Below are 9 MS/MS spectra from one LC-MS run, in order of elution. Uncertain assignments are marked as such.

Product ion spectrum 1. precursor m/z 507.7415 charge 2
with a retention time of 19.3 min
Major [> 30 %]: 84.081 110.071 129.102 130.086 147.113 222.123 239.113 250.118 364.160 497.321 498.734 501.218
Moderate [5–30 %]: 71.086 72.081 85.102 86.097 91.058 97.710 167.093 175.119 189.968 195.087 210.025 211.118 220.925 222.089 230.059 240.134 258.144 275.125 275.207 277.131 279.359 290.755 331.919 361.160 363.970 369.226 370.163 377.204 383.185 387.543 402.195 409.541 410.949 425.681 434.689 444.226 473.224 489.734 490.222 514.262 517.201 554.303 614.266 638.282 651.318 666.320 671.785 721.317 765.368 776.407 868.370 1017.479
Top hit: unidentified

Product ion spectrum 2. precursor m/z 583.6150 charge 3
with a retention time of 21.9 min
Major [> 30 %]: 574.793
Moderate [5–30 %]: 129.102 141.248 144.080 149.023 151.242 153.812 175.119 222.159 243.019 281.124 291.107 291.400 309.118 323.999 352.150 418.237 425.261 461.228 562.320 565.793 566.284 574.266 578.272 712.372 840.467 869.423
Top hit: none found

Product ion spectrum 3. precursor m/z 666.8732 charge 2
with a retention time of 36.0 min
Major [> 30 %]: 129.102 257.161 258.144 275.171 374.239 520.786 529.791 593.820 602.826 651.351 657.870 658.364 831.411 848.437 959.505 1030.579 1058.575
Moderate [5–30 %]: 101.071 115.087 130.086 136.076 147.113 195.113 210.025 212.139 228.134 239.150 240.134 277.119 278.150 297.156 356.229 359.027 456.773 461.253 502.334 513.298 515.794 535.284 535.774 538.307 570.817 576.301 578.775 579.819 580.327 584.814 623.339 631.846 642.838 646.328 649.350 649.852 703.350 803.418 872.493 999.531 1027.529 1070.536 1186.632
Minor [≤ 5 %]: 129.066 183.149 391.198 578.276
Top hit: not identified

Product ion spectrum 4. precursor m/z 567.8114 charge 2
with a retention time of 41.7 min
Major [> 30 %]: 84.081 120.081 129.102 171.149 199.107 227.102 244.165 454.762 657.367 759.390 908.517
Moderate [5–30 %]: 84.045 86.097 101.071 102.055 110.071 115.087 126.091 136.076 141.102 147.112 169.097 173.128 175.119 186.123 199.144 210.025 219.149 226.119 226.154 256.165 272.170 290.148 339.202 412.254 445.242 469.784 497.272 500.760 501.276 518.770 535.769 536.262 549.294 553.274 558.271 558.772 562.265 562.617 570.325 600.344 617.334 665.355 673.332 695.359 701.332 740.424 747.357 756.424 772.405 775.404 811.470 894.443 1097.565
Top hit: PEPAK[Acetyl]SAPAPK, probability 99%
PTMs: acetylation on K5
Mass error: +0.2 ppm
Backbone bonds with an ion: 7 of 10
Annotated peaks: imm. E-H2O (84.045), imm. K-NH3 (84.081), imm. E (102.055), imm. K(ac)-NH3 (126.091), y1-H2O (129.102), y1 (147.112), a2 (199.107), y2-H2O (226.154), b2 (227.102), y2 (244.165), internal-PAK[Acetyl] (339.202), y4 (412.254), y9++ (454.762), internal-PAK[Acetyl]SA (497.272), y6 (570.325), y7 (740.424), y8 (811.470), y9 (908.517)

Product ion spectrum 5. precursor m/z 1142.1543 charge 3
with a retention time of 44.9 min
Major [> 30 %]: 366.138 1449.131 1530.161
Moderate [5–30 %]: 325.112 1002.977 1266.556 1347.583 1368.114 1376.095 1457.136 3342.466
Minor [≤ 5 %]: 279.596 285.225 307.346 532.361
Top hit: unknown

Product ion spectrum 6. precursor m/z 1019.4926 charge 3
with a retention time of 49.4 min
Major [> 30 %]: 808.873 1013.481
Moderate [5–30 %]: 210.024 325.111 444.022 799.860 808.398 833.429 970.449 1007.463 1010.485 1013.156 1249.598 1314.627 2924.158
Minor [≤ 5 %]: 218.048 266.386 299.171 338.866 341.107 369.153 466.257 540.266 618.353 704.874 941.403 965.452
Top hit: none found

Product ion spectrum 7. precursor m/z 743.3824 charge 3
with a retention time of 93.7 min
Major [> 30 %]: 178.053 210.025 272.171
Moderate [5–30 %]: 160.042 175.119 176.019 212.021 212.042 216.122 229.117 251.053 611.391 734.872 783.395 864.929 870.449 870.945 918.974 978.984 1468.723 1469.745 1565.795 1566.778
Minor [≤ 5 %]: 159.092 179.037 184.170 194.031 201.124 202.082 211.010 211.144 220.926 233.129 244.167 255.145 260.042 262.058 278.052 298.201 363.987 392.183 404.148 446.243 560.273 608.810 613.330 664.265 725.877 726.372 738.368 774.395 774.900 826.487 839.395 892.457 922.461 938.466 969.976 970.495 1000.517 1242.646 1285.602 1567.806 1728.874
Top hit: unidentified

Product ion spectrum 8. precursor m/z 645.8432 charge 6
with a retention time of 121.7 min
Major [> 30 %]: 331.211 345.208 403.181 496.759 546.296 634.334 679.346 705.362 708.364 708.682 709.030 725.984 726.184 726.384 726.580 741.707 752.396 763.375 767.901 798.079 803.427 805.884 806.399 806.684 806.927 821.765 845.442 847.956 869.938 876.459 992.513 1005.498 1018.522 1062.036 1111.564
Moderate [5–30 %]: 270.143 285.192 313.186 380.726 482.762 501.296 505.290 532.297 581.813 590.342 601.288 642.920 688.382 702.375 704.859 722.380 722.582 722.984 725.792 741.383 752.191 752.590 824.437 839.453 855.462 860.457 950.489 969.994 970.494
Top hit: unassigned

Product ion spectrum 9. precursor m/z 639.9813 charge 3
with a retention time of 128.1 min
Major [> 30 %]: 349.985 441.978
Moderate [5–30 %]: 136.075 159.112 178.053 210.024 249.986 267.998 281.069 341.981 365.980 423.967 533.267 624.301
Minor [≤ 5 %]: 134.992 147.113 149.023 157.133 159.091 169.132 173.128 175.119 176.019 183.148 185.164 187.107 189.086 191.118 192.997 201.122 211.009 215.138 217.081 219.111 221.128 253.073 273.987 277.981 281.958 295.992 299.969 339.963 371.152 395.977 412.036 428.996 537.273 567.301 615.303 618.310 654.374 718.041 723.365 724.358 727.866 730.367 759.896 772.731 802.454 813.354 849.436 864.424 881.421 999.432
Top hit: unidentified

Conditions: Organisms in this study: Homo sapiens and Mus musculus. The digest was prepared with trypsin. Acquisition instrument: Q Exactive.